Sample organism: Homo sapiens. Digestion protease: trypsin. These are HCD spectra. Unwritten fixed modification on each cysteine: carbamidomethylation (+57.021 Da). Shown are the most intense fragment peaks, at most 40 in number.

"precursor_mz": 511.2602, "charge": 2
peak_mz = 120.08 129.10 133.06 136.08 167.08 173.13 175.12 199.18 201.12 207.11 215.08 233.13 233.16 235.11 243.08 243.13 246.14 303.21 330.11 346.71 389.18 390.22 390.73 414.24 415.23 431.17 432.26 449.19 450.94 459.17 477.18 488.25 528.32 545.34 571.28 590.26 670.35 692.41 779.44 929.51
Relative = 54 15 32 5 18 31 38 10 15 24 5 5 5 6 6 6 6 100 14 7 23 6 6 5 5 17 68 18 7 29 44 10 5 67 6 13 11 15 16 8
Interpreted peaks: {"120.08": "immonium F", "175.12": "y1", "207.11": "SF-28 internal", "215.08": "a2", "235.11": "SF internal", "243.08": "b2", "243.13": "LE internal", "303.21": "y2", "330.11": "b3", "346.71": "y5^2", "390.22": "y6^2", "414.24": "y3-18", "415.23": "y3-17", "432.26": "y3", "449.19": "a4", "459.17": "b4-18", "477.18": "b4", "528.32": "y4-17", "545.34": "y4", "590.26": "b5", "692.41": "y5", "779.44": "y6"}
Proposed sequence: [Gln->pyro-Glu]-QMSFLEKR (0.99)
Precursor mass error: -0.4 ppm
Explained intensity: 71%
Organism: Homo sapiens
Order not shown by the fragments: Q1-M2